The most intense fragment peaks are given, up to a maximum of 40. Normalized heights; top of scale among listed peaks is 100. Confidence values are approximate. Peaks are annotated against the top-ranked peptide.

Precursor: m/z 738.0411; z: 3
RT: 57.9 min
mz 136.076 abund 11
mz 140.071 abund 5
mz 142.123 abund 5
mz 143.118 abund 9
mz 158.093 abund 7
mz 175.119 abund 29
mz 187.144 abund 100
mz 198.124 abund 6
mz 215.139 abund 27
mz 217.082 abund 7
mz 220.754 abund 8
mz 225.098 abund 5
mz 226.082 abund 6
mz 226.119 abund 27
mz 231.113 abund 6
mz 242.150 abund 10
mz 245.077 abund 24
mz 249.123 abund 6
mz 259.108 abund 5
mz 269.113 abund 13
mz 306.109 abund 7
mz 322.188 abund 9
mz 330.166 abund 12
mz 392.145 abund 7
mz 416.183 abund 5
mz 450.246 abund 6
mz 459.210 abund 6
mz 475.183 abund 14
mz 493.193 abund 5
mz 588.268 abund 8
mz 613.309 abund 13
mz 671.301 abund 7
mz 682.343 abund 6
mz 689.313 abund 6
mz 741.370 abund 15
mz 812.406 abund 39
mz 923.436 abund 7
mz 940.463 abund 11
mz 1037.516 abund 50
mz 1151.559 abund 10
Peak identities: y1 175.12, y2 322.19, y3 450.25, y4 613.31, y5 741.37, y6 812.41, y7 940.46, y8 1037.52, y9 1151.56, b2 215.14, b3 330.17, b4 459.21, y1-NH3 158.09, y7-NH3 923.44, b5-H2O 588.27, b6-H2O 689.31, a2 187.14, internal PQ-CO 198.12, internal DE-CO 217.08, internal PQ 226.12, internal FT-H2O 231.11, internal LQ 242.15, internal DE 245.08, internal FT 249.12, internal DEF 392.15, internal DEFT 493.19, Y immonium 136.08
Plausible peptides:
1. TLDEFTILQNPQAQYQFR: confident, 99%
Elemental formula: C100H150N26O31; Theoretical neutral mass: 2211.0960 Da; Matched intensity: 83%; Backbone bonds with an ion: 12 of 17; Measured neutral mass: 2211.101 Da

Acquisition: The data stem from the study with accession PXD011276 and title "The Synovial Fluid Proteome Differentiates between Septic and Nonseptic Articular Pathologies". Material from Equus caballus was analysed. The sample: material: synovial fluid; health: healthy; collection: post mortem, abattoir; extract: ProteoMiner low-abundance protein enrichment, on-bead tryptic digest. Protease: trypsin. Data acquired on Q Exactive.